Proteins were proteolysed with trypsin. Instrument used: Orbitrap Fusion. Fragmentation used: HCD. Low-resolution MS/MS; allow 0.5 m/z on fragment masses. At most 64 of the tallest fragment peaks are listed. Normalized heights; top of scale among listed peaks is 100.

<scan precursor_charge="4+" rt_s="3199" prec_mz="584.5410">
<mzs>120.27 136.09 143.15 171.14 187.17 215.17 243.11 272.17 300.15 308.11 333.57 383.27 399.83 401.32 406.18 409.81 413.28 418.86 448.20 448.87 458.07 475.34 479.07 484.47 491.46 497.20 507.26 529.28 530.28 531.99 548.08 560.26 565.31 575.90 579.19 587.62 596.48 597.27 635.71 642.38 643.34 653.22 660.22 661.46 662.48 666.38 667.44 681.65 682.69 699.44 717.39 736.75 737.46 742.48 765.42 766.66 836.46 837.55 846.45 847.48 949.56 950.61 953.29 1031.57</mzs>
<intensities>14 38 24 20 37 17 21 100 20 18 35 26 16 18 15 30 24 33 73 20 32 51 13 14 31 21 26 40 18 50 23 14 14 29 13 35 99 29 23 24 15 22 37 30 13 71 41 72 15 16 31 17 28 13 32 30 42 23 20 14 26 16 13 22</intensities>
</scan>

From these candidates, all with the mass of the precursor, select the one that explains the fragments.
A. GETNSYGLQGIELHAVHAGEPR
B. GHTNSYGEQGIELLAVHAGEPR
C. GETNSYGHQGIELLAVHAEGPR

B, GHTNSYGEQGIELLAVHAGEPR. The b and y ion matches total 14 for A, 23 for B and 20 for C.

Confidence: 99%
Explained peaks:
272.17 → y2
596.48 → y11++
681.65 → y13++
666.38 → y6
475.34 → y9++
531.99 → y10++
836.46 → y8
667.44 → y6 iso1
529.28 → y5
136.09 → immonium Y
660.22 → b6
418.86 → y8++
765.42 → y7
717.39 → b7
383.27 → y7++ or y3-H2O
949.56 → y9
837.55 → y8 iso1
1031.57 → b10
497.20 → b5
846.45 → b8
401.32 → y3
530.28 → y5 iso1
950.61 → y9 iso1
847.48 → b8 iso1